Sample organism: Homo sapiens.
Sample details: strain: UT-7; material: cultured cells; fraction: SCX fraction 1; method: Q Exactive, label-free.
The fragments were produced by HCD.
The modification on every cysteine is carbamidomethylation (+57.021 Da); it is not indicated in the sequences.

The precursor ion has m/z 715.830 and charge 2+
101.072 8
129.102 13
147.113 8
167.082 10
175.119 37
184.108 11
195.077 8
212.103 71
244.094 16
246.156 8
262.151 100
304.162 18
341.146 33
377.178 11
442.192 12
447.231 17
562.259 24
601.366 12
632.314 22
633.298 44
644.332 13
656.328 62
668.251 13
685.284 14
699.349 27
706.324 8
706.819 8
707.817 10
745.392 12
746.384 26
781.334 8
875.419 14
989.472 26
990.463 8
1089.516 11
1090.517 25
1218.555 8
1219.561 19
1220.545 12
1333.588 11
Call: PNETNEIANAN[Deamidated]SR
Estimated confidence: 0.85
Runners-up: PNETNEIAN[Deamidated]ANSR, 0.15
Formula: C56H91N19O25
Theoretical neutral mass: 1429.6433 Da
Neutral mass: 1429.645 Da
Peak identities (first sequence): y1 = 175.119 | a2 = 184.108 | b2-NH3 = 195.077 | b2 = 212.103 | internal NE = 244.094 | y2 = 262.151 | b3 = 341.146 | y3 = 377.178 | b4 = 442.192 | y5 = 562.259 | y6 = 633.298 | b6-NH3 = 668.251 | b6 = 685.284 | precursor-H2O(2+) = 706.819 | y7 = 746.384 | b7-NH3 = 781.334 | y8 = 875.419 | y9 = 989.472 | y10 = 1090.517 | y11 = 1219.561 | y12 = 1333.588